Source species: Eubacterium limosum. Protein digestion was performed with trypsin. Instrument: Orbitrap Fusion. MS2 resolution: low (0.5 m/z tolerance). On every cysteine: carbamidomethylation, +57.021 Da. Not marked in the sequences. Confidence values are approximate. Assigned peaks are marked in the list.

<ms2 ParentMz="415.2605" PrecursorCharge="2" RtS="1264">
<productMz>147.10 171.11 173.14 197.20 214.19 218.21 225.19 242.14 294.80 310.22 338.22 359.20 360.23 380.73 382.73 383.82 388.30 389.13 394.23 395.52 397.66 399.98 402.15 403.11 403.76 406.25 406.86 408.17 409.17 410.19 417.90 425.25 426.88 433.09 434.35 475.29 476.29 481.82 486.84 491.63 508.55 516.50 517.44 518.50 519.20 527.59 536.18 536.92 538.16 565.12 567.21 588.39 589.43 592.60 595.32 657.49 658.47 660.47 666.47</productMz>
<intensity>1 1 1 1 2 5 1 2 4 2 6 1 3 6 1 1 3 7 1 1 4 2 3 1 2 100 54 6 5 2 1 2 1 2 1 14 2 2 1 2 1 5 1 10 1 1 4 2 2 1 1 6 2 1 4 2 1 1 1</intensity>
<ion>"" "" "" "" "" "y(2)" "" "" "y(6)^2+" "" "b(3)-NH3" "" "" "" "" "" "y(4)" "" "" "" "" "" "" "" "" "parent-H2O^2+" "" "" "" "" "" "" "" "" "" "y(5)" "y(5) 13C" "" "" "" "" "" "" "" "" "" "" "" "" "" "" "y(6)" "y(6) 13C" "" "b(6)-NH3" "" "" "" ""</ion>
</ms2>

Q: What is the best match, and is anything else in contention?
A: QIISGIAK (highly likely, 95%)

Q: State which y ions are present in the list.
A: y2, y4, y5 and y6.